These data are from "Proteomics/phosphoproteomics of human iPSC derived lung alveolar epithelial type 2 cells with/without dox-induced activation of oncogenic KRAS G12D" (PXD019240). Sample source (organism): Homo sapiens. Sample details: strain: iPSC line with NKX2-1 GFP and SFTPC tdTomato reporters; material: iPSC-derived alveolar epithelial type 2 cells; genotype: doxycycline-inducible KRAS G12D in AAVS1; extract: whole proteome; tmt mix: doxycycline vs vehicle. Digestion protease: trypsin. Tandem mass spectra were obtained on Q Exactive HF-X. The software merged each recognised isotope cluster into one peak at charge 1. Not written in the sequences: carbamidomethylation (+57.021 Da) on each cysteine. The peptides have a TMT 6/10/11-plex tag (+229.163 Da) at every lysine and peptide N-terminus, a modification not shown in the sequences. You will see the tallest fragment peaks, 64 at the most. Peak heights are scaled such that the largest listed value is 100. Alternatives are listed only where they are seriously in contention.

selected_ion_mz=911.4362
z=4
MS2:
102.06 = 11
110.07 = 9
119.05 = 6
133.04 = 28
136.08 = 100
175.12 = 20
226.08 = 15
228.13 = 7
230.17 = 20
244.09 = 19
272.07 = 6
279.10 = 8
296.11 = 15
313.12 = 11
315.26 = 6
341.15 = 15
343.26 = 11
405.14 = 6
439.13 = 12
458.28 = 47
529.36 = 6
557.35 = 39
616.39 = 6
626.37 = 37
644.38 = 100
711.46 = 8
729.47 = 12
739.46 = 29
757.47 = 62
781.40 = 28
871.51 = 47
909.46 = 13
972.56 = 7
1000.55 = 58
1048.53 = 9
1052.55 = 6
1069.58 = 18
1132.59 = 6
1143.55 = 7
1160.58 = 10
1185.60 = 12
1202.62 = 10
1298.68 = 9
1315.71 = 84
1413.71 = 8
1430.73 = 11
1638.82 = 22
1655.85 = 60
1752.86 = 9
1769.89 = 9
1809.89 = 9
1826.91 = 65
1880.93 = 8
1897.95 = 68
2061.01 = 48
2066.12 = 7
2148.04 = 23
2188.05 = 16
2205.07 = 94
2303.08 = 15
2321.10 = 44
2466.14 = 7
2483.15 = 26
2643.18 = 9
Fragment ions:
Y immonium 136.08
b4 644.38
y20 2205.07
y11 1315.71
y17 1897.95
y16 1826.91
b5 757.47
y14 1655.85
b7 1000.55
y18 2061.01
b6 871.51
b2 458.28
b3 557.35
b4-H2O 626.37
b5-H2O 739.46
y7 781.40
C(cam) immonium 133.04
y22 2483.15
y19 2148.04
y14-NH3 1638.82
y1 175.12
intact tag 230.17
internal-NE 244.09
y20-NH3 2188.05
internal-PQD 341.15
y21-NH3 2303.08
internal-NE-H2O 226.08
y8 909.46
a5 729.47
y10-NH3 1185.60
internal-CYD 439.13
b1 343.26
E immonium 102.06
y12 1430.73
b8 1160.58
y10 1202.62
y15 1769.89
y15-NH3 1752.86
y23 2643.18
y11-NH3 1298.68
y9-NH3 1048.53
y16-NH3 1809.89
H immonium 110.07
internal-YD 279.10
y17-NH3 1880.93
y12-NH3 1413.71
b8-NH3 1143.55
a7 972.56
y22-NH3 2466.14
internal-IN 228.13
a4 616.39
a8 1132.59
a3 529.36
a1 315.26
Proposed peptide: IDVSINECYDGSYAGNPQDIHRQPGFAFSR (prob. 0.99)
Mods: only the fixed ones
Precursor mass error: -0.1 ppm
Matched intensity: 92%
Bond coverage: 21 of 29
Source protein: Polycomb protein SUZ12 (SUZ12, Q15022)
Position in protein: 487-516
Order not shown by the fragments: Y9-D10, P17-Q18, H21-R22, P24-S29